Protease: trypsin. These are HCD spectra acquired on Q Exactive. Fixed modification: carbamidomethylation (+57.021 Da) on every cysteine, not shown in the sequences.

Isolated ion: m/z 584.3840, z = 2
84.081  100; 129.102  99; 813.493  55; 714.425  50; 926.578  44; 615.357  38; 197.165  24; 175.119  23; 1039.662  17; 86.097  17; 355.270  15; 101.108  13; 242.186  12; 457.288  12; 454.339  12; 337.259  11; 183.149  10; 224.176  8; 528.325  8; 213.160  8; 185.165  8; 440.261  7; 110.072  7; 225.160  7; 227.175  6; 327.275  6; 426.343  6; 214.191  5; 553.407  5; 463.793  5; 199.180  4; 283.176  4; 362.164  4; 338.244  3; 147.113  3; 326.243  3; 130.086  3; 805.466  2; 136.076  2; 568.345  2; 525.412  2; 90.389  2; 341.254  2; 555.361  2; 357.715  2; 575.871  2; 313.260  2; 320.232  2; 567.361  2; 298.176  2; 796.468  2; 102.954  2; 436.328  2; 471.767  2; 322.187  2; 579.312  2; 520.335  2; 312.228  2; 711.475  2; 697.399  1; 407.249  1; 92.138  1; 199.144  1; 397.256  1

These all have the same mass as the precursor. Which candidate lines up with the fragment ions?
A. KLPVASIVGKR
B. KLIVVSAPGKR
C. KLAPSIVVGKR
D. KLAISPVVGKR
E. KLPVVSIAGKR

The answer is B. Matches among the b and y ions: 6 for A, 17 for B, 6 for C, 6 for D and 6 for E.

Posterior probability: 99%
Annotation: 84.08 imm(K-NH3); 86.10 imm(L/I); 101.11 a1; 175.12 y1; 185.17 int. IV-CO; 199.14 int. VV; 199.18 int. LI-CO; 213.16 int. IV; 214.19 a2; 224.18 b2-H2O; 225.16 b2-NH3; 227.18 int. LI; 242.19 b2; 283.18 int. PGK; 312.23 int. IVV; 326.24 int. LIV; 327.28 a3; 337.26 b3-H2O; 338.24 b3-NH3; 355.27 b3; 357.72 y7 2+; 407.25 y8 2+; 426.34 a4; 436.33 b4-H2O; 440.26 y4-NH3; 454.34 b4; 457.29 y4; 463.79 y9 2+; 520.34 y10 2+; 525.41 a5; 528.33 y5; 553.41 b5; 575.87 precursor-NH3 2+; 615.36 y6; 697.40 y7-NH3; 711.48 b7; 714.43 y7; 796.47 y8-NH3; 813.49 y8; 926.58 y9; 1039.66 y10